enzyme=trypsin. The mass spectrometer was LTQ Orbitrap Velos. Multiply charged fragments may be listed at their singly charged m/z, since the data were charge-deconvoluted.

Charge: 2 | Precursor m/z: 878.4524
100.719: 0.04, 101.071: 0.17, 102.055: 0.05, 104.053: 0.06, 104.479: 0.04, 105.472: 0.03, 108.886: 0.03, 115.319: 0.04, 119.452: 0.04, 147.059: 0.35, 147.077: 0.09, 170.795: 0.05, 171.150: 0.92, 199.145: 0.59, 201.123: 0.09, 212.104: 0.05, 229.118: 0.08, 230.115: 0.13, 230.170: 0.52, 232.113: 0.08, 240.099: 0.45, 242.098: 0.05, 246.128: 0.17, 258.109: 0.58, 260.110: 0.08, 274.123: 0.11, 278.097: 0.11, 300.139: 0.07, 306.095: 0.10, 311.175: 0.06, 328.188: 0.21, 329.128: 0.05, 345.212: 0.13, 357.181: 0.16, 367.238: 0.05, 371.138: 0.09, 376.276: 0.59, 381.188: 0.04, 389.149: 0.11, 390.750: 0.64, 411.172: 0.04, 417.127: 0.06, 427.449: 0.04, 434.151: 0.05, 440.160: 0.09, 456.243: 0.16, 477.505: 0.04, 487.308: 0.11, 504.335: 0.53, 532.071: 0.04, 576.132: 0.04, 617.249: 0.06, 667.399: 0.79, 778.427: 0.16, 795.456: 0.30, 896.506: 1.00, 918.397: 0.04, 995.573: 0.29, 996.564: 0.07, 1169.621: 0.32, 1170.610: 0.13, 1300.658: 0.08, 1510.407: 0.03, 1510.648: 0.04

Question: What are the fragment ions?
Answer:
mz,ion
376.276,y1
504.335,y2
667.399,y3
795.456,y4
896.506,y5
995.573,y6
1169.621,y7
1300.658,y8
199.145,b2
328.188,b3
456.243,b4
487.308,y2-NH3
778.427,y4-NH3
171.150,a2
201.123,internal-VT
212.104,internal-TQ-H2O
229.118,internal-VE
230.115,internal-TQ
240.099,internal-EQ-H2O
246.128,internal-C[Propionamide]V-CO
258.109,internal-EQ
274.123,internal-C[Propionamide]V
278.097,internal-MC[Propionamide]-CO
306.095,internal-MC[Propionamide]
371.138,internal-EQM-H2O
389.149,internal-EQM
434.151,internal-QMC[Propionamide]
101.071,imm. Q
102.055,imm. E
104.053,imm. M
230.170,whole tag

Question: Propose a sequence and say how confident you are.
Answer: VVEQMC[Propionamide]VTQYQK[TMT6plex] (99%)

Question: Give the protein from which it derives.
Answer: Major prion protein (Prnp, P04925), residues 208 to 219; it is shared, with other genes numbering 1.

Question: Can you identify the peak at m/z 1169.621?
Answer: That peak, m/z 1169.621, is y7: the last 7 residues (CVTQYQK), charge 1+.

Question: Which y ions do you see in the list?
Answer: y1, y2, y3, y4, y5, y6, y7 and y8.